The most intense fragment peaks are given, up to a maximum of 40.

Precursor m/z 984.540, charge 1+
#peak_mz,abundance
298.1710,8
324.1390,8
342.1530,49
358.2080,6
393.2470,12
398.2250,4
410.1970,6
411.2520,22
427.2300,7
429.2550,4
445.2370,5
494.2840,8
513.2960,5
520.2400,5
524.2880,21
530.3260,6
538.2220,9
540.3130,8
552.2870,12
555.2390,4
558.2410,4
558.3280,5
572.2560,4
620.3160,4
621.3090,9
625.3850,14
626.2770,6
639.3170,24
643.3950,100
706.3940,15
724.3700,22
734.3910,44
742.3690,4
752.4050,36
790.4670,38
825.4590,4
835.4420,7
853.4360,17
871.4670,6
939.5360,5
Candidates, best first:
#1 GHFPLSITL (very high)
Theoretical neutral mass: 983.5440 Da | Taxon: Homo sapiens | Order taken from the database: G1-H2, P4-L5, T8-L9
Peak identities: 298.1710 [PLS internal], 342.1530 [b3], 358.2080 [FPL internal], 411.2520 [PLSI internal], 445.2370 [FPLS internal], 524.2880 [a5], 552.2870 [b5], 621.3090 [b6-H2O], 625.3850 [y6-H2O], 639.3170 [b6], 643.3950 [y6], 734.3910 [b7-H2O], 752.4050 [b7], 790.4670 [y7], 835.4420 [b8-H2O]

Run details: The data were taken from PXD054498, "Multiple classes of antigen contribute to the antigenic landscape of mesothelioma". The sample was taken from Homo sapiens. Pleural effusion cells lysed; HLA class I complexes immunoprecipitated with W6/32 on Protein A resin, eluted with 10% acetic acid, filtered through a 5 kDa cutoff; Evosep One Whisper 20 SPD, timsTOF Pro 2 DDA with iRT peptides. Recorded for this sample: material: pleural effusion cells; clinical group: epithelioid malignant pleural mesothelioma; extract: HLA class I peptides (W6/32 immunoprecipitation). Enzyme field: none; sample not digested. The peptides were measured on Bruker Daltonics timsTOF series.